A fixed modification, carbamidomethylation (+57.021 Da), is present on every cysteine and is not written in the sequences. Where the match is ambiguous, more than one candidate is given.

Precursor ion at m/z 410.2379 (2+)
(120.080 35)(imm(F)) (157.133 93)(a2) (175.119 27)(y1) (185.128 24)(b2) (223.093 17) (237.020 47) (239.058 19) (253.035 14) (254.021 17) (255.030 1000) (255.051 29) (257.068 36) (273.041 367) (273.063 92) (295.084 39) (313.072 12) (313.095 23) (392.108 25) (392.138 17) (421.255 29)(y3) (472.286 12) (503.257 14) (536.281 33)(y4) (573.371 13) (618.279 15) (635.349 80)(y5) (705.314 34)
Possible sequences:
1) AIVDFVR (0.70)
Observed mass: 818.461 Da

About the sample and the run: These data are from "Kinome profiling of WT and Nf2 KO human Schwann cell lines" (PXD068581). Sample: Homo sapiens. Sample details: strain: hTERT ipn02.3 2lambda Schwann cell line; material: cultured Schwann cells; genotype: NF2 knockout; clone: NF2 knockout clone 3; medium: DMEM with 10% fetal bovine serum; extract: multiplexed kinase inhibitor bead (MIB) enrichment. Proteolytic enzyme: trypsin. Recorded with HCD fragmentation (instrument: Q Exactive HF).